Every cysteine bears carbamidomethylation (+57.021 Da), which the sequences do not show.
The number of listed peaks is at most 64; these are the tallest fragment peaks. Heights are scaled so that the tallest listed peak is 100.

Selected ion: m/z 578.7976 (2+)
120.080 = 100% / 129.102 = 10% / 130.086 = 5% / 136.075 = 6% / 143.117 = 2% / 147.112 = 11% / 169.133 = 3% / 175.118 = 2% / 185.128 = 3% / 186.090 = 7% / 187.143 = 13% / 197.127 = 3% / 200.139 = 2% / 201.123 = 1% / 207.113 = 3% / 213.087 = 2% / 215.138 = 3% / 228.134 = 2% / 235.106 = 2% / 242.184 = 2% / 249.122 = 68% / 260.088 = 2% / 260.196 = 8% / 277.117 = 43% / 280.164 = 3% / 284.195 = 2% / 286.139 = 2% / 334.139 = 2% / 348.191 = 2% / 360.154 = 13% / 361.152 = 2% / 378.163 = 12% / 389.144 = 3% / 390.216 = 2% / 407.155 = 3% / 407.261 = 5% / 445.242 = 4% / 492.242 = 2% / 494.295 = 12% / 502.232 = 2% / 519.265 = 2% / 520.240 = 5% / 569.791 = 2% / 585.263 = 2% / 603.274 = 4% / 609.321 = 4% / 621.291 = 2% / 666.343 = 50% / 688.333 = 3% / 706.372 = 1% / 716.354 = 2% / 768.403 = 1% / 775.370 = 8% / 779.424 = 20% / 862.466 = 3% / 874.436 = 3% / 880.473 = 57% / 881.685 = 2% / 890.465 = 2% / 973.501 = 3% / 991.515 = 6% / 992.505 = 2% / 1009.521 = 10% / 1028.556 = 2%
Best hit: FETIGDSFLK [99%]
Molecular formula: C54H81N11O17 | Theoretical neutral mass: 1155.5812 Da | Precursor mass error: -0.5 ppm | Bond coverage: 9 of 9 | Protein match: Endoribonuclease dcr-1 (dcr-1, P34529) | Organism: Caenorhabditis elegans | Order not fixed by the main ion series: none
Identified fragments: imm(F) (120.080), y_1-18 (129.102), y_1-17 (130.086), y_1 (147.112), int(TI-28) (187.143), int(TI-18) (197.127), int(SF-28) (207.113), int(TI) (215.138), int(SF) (235.106), y_2-18 (242.184), a_2 (249.122), int(GDS) (260.088), y_2 (260.196), b_2 (277.117), int(IGD) (286.139), int(SFL) (348.191), b_3-18 (360.154), b_3 (378.163), y_7^2 (390.216), int(GDSF) (407.155), y_3 (407.261), y_4 (494.295), precursor-18^2 (569.791), y_5 (609.321), y_6 (666.343), y_7 (779.424), y_8-18 (862.466), y_8 (880.473), y_9 (1009.521)

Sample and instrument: This one is from Caenorhabditis elegans. Sample conditions: material: embryos; treatment: heat stress (26 °C); extract: GFP-Trap immunoprecipitation. Digestion: trypsin. Peptides were fragmented with HCD and the spectra were recorded on Orbitrap Exploris 480.